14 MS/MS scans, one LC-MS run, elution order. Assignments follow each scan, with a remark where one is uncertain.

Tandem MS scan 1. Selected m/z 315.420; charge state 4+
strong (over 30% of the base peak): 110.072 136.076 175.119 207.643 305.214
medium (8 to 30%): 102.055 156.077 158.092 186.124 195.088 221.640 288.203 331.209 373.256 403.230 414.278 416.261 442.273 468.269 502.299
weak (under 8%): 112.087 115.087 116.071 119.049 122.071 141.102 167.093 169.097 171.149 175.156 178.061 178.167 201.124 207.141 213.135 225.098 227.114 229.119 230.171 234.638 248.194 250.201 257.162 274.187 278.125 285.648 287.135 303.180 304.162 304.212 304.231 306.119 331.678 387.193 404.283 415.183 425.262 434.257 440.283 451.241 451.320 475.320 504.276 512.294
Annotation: 102.055: immonium E | 110.072: immonium H | 112.087: immonium R-NH3 | 136.076: immonium Y | 158.092: y1-NH3 | 167.093: int GH-CO | 175.119: y1 | 195.088: int GH | 234.638: y4 2+ | 257.162: y2-NH3 | 274.187: y2 | 305.214: cleaved tag | 331.209: y3 | 331.678: y6 2+ | 440.283: a1 | 451.241: y4-NH3
First choice: (tmtpro)-YEGHHGVR (99%)
Matched intensity: 52%
Bond coverage: 5 of 7

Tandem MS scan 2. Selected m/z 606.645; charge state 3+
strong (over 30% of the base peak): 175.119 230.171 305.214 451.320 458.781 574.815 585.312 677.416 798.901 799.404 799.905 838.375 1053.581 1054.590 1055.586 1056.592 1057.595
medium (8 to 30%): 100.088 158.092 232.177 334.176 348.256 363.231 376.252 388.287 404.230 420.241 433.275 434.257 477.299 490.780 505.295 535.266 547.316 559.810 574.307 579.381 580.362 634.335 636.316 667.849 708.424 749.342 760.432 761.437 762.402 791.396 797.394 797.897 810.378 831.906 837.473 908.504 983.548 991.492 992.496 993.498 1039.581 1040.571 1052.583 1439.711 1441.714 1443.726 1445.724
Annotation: 305.214: cleaved tag | 420.241: b1 | 451.320: y1 | 458.781: y5-CH4SO 2+ | 490.780: y5 2+ | 580.362: y2 | 585.312: prec-CH4SO 3+ | 636.316: b3 | 677.416: y3 | 810.378: a5 | 838.375: b5
First choice: (tmtpro)-DTDSDM(ox)RPEK(tmtpro) (90%)
Matched intensity: 24%
Bond coverage: 6 of 9

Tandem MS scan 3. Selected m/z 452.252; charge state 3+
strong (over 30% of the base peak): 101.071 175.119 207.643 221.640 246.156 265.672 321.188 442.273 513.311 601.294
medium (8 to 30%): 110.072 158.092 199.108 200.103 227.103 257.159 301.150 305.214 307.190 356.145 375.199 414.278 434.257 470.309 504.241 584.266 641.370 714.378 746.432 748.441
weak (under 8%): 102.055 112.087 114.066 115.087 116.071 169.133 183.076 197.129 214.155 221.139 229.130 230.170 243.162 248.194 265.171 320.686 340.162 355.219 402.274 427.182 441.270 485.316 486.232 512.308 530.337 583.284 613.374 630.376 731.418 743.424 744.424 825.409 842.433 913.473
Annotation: 101.071: immonium Q | 102.055: immonium E | 110.072: immonium H | 112.087: immonium R-NH3 | 158.092: y1-NH3 | 175.119: y1 | 199.108: int PE-CO | 200.103: int AQ | 221.640: b1 2+ | 227.103: int PE | 229.130: y2-NH3 | 246.156: y2 | 257.159: b2 2+ | 301.150: y5 2+ | 305.214: cleaved tag | 321.188: b3 2+ | 356.145: int PEE | 375.199: y3 | 414.278: a1 | 427.182: int PEEA | 442.273: b1 | 485.316: a2 | 486.232: y4-H2O | 504.241: y4 | 513.311: b2 | 583.284: y5-H2O | 584.266: y5-NH3 | 601.294: y5 | 613.374: a3 | 641.370: b3 | 714.378: y6 | 825.409: y7-NH3 | 842.433: y7 | 913.473: y8
First choice: (tmtpro)-HAQLPEEAR (99%)
Matched intensity: 74%
Bond coverage: 8 of 8

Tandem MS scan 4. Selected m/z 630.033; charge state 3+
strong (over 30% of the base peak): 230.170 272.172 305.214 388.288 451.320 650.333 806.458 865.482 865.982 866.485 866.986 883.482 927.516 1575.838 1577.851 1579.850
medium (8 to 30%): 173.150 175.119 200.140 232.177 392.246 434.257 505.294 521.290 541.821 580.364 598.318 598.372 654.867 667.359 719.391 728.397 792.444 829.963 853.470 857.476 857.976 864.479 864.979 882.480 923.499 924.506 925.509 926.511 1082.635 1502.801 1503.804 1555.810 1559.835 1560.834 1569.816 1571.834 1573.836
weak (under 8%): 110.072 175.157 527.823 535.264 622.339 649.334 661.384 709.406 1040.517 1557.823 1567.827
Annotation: 305.214: cleaved tag | 392.246: b1 | 451.320: y1 | 521.290: b2 | 541.821: b4 2+ | 580.364: y2 | 622.339: a3 | 650.333: b3 | 654.867: b6 2+ | 709.406: y3 | 719.391: b7 2+ | 806.458: y4 | 1082.635: b4
First choice: (tmtpro)-SEEK(tmtpro)PEEK(tmtpro) (99%)
Matched intensity: 25%
Bond coverage: 7 of 7

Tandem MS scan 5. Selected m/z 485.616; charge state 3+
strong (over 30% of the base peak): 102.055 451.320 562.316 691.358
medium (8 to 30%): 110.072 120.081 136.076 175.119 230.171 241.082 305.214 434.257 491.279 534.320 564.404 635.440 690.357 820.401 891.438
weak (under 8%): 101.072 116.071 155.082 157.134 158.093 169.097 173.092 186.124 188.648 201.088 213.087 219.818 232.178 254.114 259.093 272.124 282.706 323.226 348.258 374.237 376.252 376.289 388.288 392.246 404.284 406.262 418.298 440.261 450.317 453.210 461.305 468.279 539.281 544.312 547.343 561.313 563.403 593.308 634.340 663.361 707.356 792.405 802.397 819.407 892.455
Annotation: 102.055: immonium E | 173.092: int AE-CO | 201.088: int AE | 241.082: int EE-H2O | 259.093: int EE | 282.706: y2 2+ | 305.214: cleaved tag | 374.237: y4-NH3 2+ | 406.262: a1 | 434.257: b1 | 451.320: y1 | 491.279: b2 | 534.320: a3 | 562.316: b3 | 564.404: y2 | 635.440: y3 | 663.361: a4 | 691.358: b4 | 792.405: a5 | 802.397: b5-H2O | 820.401: b5 | 891.438: b6
First choice: (tmtpro)-EGAEEALK(tmtpro) (99%)
Matched intensity: 69%
Bond coverage: 7 of 7

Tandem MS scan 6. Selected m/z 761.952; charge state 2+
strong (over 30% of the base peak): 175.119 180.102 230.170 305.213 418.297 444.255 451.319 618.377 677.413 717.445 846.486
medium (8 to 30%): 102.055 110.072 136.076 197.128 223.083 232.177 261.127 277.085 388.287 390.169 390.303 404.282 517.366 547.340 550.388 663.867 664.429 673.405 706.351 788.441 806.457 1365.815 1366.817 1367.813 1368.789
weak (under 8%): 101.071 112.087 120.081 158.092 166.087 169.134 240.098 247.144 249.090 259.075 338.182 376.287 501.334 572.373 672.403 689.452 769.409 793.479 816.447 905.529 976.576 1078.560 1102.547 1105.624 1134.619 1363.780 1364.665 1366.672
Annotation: 102.055: immonium E | 305.213: cleaved tag | 390.303: a1 | 418.297: b1 | 451.319: y1 | 547.340: b2 | 618.377: b3 | 677.413: y3 | 689.452: a4 | 717.445: b4 | 788.441: y4-H2O | 806.457: y4 | 846.486: b5 | 905.529: y5
First choice: (tmtpro)-IEAVEPEK(tmtpro) (99%)
Matched intensity: 43%
Bond coverage: 6 of 7

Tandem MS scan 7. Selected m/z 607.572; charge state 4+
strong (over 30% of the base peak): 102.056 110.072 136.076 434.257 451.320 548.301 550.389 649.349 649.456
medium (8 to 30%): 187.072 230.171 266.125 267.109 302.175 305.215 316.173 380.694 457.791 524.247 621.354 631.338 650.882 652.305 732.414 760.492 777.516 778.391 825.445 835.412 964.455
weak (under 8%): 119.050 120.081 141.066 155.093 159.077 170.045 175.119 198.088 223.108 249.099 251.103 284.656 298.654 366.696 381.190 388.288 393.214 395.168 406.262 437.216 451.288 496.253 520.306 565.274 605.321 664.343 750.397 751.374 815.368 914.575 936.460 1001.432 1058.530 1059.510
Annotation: 102.056: immonium E | 110.072: immonium H | 136.076: immonium Y | 159.077: int EG-CO | 187.072: int EG | 223.108: int YS-CO | 249.099: int EH-H2O | 251.103: int YS | 266.125: int HQ | 267.109: int EH | 305.215: cleaved tag | 395.168: int EHQ | 406.262: a1 | 434.257: b1 | 437.216: int GLEH | 451.320: y1 | 457.791: y5 2+ | 520.306: a2 | 548.301: b2 | 550.389: y2 | 621.354: a3 | 631.338: b3-H2O | 649.349: b3 | 649.456: y3 | 650.882: y9 2+ | 732.414: y10 2+ | 750.397: a4 | 760.492: y4-NH3 | 777.516: y4 | 778.391: b4 | 825.445: y12 2+ | 835.412: b5 | 914.575: y5 | 936.460: a6 | 964.455: b6
First choice: (tmtpro)-ENTEGEYSGLEHQVVK(tmtpro) (99%)
Matched intensity: 80%
Bond coverage: 12 of 15
Organism: Arabidopsis thaliana

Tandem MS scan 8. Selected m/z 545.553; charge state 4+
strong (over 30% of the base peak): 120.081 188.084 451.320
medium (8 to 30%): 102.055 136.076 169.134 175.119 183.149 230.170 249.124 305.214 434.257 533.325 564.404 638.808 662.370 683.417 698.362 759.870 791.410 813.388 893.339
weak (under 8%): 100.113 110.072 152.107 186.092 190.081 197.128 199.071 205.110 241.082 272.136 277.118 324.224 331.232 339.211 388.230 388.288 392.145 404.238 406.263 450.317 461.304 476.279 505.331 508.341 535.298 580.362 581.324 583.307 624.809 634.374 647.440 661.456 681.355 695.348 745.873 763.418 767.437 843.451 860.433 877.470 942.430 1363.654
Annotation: 102.055: immonium E | 305.214: cleaved tag | 331.232: y3 2+ | 451.320: y1 | 476.279: b2 | 564.404: y2 | 638.808: b9 2+ | 661.456: y3 | 695.348: b10 2+ | 759.870: b11 2+ | 843.451: y12-H2O 2+
First choice: (tmtpro)-GNADEAREELEPLK(tmtpro) (90%)
Matched intensity: 32%
Bond coverage: 6 of 13

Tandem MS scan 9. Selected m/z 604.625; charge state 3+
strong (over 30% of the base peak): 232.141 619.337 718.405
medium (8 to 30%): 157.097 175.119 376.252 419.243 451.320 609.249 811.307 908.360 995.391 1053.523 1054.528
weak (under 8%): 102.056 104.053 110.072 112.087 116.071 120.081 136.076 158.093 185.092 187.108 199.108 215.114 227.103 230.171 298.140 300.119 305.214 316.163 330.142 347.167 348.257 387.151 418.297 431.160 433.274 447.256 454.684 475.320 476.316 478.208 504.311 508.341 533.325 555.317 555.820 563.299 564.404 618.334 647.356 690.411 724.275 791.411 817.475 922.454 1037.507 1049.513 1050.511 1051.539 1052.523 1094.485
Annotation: 104.053: immonium M | 112.087: immonium R-NH3 | 157.097: int SP-CO | 158.093: y1-NH3 | 175.119: y1 | 185.092: int SP | 187.108: int VS | 215.114: y2-NH3 | 232.141: y2 | 300.119: int PSD | 305.214: cleaved tag | 330.142: y3-NH3 | 347.167: y3 | 348.257: a1 | 376.252: b1 | 387.151: int SPSD | 431.160: int PSDM | 433.274: b2 | 454.684: y8 2+ | 476.316: a3 | 478.208: y4 | 504.311: b3 | 609.249: y5 | 619.337: b4 | 690.411: a5 | 718.405: b5 | 724.275: y6 | 811.307: y7 | 817.475: b6 | 908.360: y8 | 995.391: y9
First choice: (tmtpro)-AGADVVSPSDMMDGR (99%)
Matched intensity: 73%
Bond coverage: 14 of 14
Another precursor seems to contribute: (tmtpro)-EEIDMLR [z=2] - 419.243: y3 | 563.299: b2 | 647.356: y5 | 791.411: b4 | 922.454: b5

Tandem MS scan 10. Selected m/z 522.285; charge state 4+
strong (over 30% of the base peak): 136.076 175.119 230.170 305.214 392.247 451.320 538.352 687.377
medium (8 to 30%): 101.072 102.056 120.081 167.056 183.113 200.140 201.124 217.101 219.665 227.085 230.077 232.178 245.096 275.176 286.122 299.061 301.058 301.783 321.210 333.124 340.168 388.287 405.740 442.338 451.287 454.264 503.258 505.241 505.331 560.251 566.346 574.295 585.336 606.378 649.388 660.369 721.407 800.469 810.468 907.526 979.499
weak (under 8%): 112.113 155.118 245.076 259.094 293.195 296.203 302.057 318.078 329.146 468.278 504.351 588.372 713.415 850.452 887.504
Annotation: 101.072: immonium Q | 102.056: immonium E | 305.214: cleaved tag | 329.146: int VND | 392.247: b1 | 451.320: y1 | 505.331: b2 | 538.352: y2 | 588.372: b3-H2O | 606.378: b3 | 649.388: y3-NH3 | 721.407: b4 | 850.452: b5 | 979.499: b6
First choice: (tmtpro)-SLTDEEVNDLQSK(tmtpro) (99%)
Matched intensity: 31%
Bond coverage: 8 of 12

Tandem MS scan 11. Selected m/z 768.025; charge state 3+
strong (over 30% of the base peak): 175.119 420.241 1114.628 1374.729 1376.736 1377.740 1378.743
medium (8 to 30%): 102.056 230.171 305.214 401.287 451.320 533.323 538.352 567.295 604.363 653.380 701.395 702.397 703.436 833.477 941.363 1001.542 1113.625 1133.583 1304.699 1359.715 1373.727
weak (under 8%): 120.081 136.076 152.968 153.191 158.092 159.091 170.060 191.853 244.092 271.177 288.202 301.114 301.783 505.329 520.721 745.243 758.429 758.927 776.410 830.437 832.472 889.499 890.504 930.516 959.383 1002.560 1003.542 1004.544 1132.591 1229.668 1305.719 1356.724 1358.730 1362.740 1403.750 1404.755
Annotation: 102.056: immonium E | 305.214: cleaved tag | 451.320: y1 | 520.721: b9-H2O 2+ | 538.352: y2 | 653.380: y3 | 745.243: b6 | 941.363: b8-H2O | 959.383: b8
First choice: (ac)-M(ox)EHSSDLTVEAMM(ox)LDSK(tmtpro) (50%); (ac)-M(ox)EHSSDLTVEAM(ox)MLDSK(tmtpro) (35%)
Another precursor seems to contribute: (tmtpro)-DLAVEGNEIIR [z=2] - 175.119: y1 | 288.202: y2 | 401.287: y3 | 533.323: b2 | 604.363: b3 | 701.395: y6 | 703.436: b4 | 830.437: y7 | 832.472: b5 | 889.499: b6 | 1003.542: b7 | 1113.625: y10

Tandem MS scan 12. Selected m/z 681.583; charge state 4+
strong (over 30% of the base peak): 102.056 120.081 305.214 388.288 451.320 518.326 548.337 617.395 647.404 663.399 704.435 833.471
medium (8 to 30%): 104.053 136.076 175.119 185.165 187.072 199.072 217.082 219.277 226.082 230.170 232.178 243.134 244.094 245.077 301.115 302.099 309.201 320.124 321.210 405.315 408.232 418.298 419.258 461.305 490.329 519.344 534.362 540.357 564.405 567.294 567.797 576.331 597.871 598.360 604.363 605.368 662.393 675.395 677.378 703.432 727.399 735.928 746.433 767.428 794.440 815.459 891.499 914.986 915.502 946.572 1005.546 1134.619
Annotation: 102.056: immonium E | 104.053: immonium M | 305.214: cleaved tag | 419.258: b1 | 451.320: y1 | 490.329: a2 | 518.326: b2 | 534.362: y2-CH4SO | 598.360: y2 | 617.395: b3 | 663.399: y3-CH4SO | 727.399: y3 | 746.433: b4 | 815.459: b5-H2O | 833.471: b5
First choice: (tmtpro)-NVVESLEAMNEEEAM(ox)EM(ox)K(tmtpro) (60%); (tmtpro)-NVVESLEAM(ox)NEEEAMEM(ox)K(tmtpro) (30%)

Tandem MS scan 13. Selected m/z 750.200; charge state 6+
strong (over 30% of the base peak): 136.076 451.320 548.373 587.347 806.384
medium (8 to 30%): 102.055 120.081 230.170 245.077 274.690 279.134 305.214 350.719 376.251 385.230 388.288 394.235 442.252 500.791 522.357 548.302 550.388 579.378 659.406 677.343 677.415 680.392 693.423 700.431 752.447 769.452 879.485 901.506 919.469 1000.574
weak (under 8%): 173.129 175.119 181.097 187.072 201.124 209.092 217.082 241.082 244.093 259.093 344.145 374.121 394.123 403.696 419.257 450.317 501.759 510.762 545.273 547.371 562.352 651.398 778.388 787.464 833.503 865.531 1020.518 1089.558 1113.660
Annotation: 102.055: immonium E | 173.129: int LS-CO | 187.072: int GE | 201.124: int LS | 217.082: int DE-CO | 241.082: int EE-H2O | 244.093: int QD | 245.077: int DE | 259.093: int EE | 274.690: y2 2+ | 305.214: cleaved tag | 344.145: int EVD | 374.121: int DEE | 376.251: b1 | 451.320: y1 | 548.373: y2 | 587.347: b3 | 659.406: y3-H2O | 677.415: y3 | 700.431: b4 | 769.452: b5-H2O | 787.464: b5 | 833.503: y5 | 901.506: b6 | 1000.574: b7 | 1113.660: b8
First choice: (tmtpro)-APNLSNVISQGETSSAATAAAVQDDDDEEVDEEGVEPK(tmtpro) (90%)
Matched intensity: 53%
Bond coverage: 11 of 37
Another precursor seems to contribute: (tmtpro)-NEEELTSLDDYIENM(ox)GENQK(tmtpro) [z=4] - 548.302: b2 | 579.378: y2 | 677.343: b3 | 693.423: y3 | 806.384: b4 | 879.485: y5 | 919.469: b5 | 1020.518: b6

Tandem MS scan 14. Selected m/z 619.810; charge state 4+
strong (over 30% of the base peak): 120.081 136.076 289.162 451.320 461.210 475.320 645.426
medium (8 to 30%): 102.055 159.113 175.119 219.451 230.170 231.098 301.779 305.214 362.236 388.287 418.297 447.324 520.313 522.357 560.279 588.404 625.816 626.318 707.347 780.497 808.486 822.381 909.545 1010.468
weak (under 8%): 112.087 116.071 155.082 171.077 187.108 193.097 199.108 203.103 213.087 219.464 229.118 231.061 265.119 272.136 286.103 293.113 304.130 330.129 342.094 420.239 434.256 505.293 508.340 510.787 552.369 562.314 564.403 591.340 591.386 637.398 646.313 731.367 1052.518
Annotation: 102.055: immonium E | 112.087: immonium R-NH3 | 120.081: immonium F | 136.076: immonium Y | 159.113: int VS-CO | 175.119: y1 | 187.108: int VS | 203.103: int TE-CO | 213.087: int TE-H2O | 231.061: int DD | 231.098: int TE | 265.119: int YT | 272.136: y2-NH3 | 289.162: y2 | 305.214: cleaved tag | 330.129: int DDV | 362.236: b1 | 447.324: a2 | 461.210: y4 | 475.320: b2 | 560.279: y5 | 588.404: b3 | 645.426: b4 | 707.347: y6 | 780.497: a5 | 808.486: b5 | 822.381: y7 | 909.545: b6
First choice: (tmtpro)-GILGYTEDDVVSTDFVGDNR (99%)
Matched intensity: 65%
Bond coverage: 12 of 19

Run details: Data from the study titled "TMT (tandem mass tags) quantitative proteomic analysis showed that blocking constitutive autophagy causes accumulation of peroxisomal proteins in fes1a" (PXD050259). The sample was prepared from Arabidopsis thaliana. Nine-day-old seedlings were lysed in SDT buffer, digested with trypsin by FASP, and 100 µg peptides per sample were TMT-labelled. The pooled peptides were fractionated and analysed by LC-MS/MS on a Q Exactive HF. Conditions of this sample: material: seedlings; medium: MS solid medium. Protease used: trypsin. Instrument: Q Exactive HF, HCD.